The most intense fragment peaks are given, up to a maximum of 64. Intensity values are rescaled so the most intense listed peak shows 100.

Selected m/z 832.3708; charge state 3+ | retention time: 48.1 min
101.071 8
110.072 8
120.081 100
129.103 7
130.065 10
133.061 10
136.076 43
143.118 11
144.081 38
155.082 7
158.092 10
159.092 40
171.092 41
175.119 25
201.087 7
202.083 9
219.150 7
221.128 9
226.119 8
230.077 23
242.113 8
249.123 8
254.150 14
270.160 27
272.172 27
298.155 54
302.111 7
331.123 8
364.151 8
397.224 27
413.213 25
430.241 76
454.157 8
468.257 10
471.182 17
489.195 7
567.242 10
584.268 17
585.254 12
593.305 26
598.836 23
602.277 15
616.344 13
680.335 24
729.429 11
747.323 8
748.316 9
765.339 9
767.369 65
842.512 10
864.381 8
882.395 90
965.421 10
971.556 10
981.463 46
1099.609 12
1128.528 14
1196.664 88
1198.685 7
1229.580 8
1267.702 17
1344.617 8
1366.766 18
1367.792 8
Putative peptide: [+57.0215]-GDTGTLYAEWDTFVDSSYPGTR, uncertain, 55%; or GD[+57.0215]TGTLYAEWDTFVDSSYPGTR, outside chance, 10%
Observed mass: 2494.091 Da
Peak annotations for the first candidate: 120.081 immonium F | 882.395 y8 | 430.241 y4 | 767.369 y7 | 981.463 y9 | 136.076 immonium Y | 159.092 immonium W | 593.305 y5 | 413.213 y4-NH3 | 175.119 y1 | 680.335 y6 | 230.077 b2 | 584.268 b6-H2O | 471.182 b5-H2O | 602.277 b6 | 1128.528 y10 | 158.092 y1-NH3 | 965.421 b9 | 221.128 internal TF-CO | 202.083 a2 | 765.339 b7 | 1344.617 y12 | 331.123 b3 | 249.123 internal TF | 364.151 internal YAE | 1229.580 y11 | 864.381 y8-H2O | 201.087 internal AE | 489.195 b5 | 155.082 internal PG | 302.111 internal WD

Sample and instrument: The sample derives from Methylomonas sp. The study asks why a single-point mutation (L219M) in alanyl-tRNA synthetase raises lactate tolerance in the methanotroph Methylomonas sp. DH-1. Whole-cell proteomes of strains carrying wild-type AlaRS or AlaRS L219M were compared under normal growth and lactate stress. Cell lysate proteins (100 µg) in TEAB reduced with DTT, alkylated with IAA, trypsin-digested, desalted on Oasis HLB; nanoLC on PepMap C18 50 cm, 130 min gradient; Q Exactive Plus positive mode, data-dependent top 12. Sample details: strain: DH-1; material: cells; medium: nitrate mineral salts medium with 20% methane. Proteolytic enzyme: trypsin. The instrument was Q Exactive Plus, and the fragmentation method was HCD.